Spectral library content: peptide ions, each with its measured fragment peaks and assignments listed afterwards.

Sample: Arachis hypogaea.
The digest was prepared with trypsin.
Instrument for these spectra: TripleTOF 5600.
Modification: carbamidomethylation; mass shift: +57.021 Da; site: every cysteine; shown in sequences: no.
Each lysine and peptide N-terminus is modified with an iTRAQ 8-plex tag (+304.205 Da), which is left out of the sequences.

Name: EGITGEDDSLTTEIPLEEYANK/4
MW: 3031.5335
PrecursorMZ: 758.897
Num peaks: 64
136.072 67
141.097 22
143.096 23
145.101 20
147.106 21
183.148 34
185.090 24
201.179 52
203.181 22
211.146 42
219.190 61
221.195 19
231.094 21
259.093 17
314.130 19
332.145 27 int TTE
340.186 38 int EIP
342.108 19
418.282 27
434.256 29 b1+
451.318 100 y1+
469.223 24
491.283 47 b2+
491.304 19
506.247 16
518.181 16
565.362 90 y2+
576.371 24 a3+
604.355 66 b3+
634.326 24
634.352 32 y8++
634.373 27
636.391 40 y3+
636.418 28
644.374 17
647.400 18
660.434 19
705.415 41 b4+
733.464 26
744.367 27
763.450 18
781.379 17
799.472 33 y4+
835.453 21
891.482 21 b6+
911.526 18
928.492 24 y5+
951.504 17
1006.505 20 b7+
1057.577 26
1078.578 16
1084.473 19
1121.522 17 b8+
1121.570 26
1190.555 43 b9-H2O+
1190.600 36
1196.547 18
1208.571 63 b9+
1267.671 33 y8+
1267.729 24
1268.707 19
1321.665 19 b10+
1908.148 26
2302.354 43
Confidence: near certain